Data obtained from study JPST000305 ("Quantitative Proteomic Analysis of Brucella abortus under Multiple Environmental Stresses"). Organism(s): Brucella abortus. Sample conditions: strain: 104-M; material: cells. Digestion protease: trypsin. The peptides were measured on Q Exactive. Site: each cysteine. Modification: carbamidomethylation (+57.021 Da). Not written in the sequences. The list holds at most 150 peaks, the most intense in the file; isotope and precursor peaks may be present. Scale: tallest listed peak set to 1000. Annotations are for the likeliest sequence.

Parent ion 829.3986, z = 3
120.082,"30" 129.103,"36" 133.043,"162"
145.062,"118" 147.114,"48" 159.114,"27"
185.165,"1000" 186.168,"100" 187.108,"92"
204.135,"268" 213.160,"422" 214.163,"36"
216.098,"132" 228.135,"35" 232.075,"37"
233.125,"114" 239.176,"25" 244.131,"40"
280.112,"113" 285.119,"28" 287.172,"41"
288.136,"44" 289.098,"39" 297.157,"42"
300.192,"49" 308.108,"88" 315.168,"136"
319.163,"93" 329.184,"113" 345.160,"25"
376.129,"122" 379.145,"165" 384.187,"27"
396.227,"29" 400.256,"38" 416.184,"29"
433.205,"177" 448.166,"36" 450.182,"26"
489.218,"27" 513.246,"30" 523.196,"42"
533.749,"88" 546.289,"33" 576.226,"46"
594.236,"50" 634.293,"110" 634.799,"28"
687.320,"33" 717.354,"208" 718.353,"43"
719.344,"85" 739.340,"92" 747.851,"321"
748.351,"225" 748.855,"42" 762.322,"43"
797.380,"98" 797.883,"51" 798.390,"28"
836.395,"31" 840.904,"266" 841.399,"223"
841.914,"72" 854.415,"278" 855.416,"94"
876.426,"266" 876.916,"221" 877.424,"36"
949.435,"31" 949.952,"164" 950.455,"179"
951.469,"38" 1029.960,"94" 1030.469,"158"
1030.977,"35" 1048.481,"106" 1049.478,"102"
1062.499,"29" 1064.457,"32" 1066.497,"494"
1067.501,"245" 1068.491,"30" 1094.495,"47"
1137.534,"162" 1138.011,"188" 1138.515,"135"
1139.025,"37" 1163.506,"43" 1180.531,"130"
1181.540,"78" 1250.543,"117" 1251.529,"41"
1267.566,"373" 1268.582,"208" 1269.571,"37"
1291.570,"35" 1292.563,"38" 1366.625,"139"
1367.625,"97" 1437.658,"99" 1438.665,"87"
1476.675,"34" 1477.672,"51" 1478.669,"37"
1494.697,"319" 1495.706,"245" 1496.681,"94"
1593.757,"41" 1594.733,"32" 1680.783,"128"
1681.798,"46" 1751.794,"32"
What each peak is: y1 (147.114), y2 (204.135), y3 (319.163), y4 (433.205), y5 (546.289), y7 (717.354), y8 (854.415), y10 (1066.497), y10 2+ (533.749), y11 (1180.531), y12 (1267.566), y12 2+ (634.293), y13 (1366.625), y14 (1437.658), y14 2+ (719.344), y15 (1494.697), y15 2+ (747.851), y16 (1593.757), y16 2+ (797.380), y17 (1680.783), y17 2+ (840.904), y18 2+ (876.426), y19 2+ (949.952), y20 2+ (1029.960), y23 2+ (1137.534), b2 (213.160), b3 (300.192), y1-H2O (129.103), y2-NH3 (187.108), y4-NH3 (416.184), y8-H2O (836.395), y10-H2O (1048.481), y11-NH3 (1163.506), y12-NH3 (1250.543), y15-H2O (1476.675), y15-NH3 (1477.672), y15-NH3 2+ (739.340), b18-H2O (1751.794), b18-NH3 2+ (876.916), a2 (185.165), SG internal (145.062), SGA internal (216.098), NI internal (228.135), AC internal (232.075), VSG internal (244.131), CF-CO internal (280.112), GAC internal (289.098), CF internal (308.108), VSGA internal (315.168), SGAC internal (376.129), ACF internal (379.145), ACFA internal (450.182), immonium F (120.082), immonium C(cam) (133.043), a2 13C (186.168), b2 13C (214.163), y12 2+ 13C (634.799), y7 13C (718.353), y15 2+ 13C (748.351), y15 2+ 13C2 (748.855), y16 2+ 13C (797.883), y16 2+ 13C2 (798.390), y17 2+ 13C (841.399), y8 13C (855.416), b18-NH3 2+ 13C (877.424), y19 2+ 13C (950.455), y20 2+ 13C (1030.469), y20 2+ 13C2 (1030.977), y10-H2O 13C (1049.478), y10 13C (1067.501), y11 13C (1181.540), y13 13C (1367.625), y14 13C (1438.665), y15-NH3 13C (1478.669), y15 13C (1495.706), y17 13C (1681.798)
Top hit: LVSGACFASVGAVSNPDHGNINDGK
P(correct): 0.99
Lower-ranked matches: none found
Modified residues: only the fixed ones | Mass error: +3.4 ppm | Cleavages seen: 20 of 24 | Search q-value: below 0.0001 | Protein match: Large ribosomal subunit protein uL2 (rplB, Q57CR1) | Taxon: Brucella abortus | Measured neutral mass: 2485.174 Da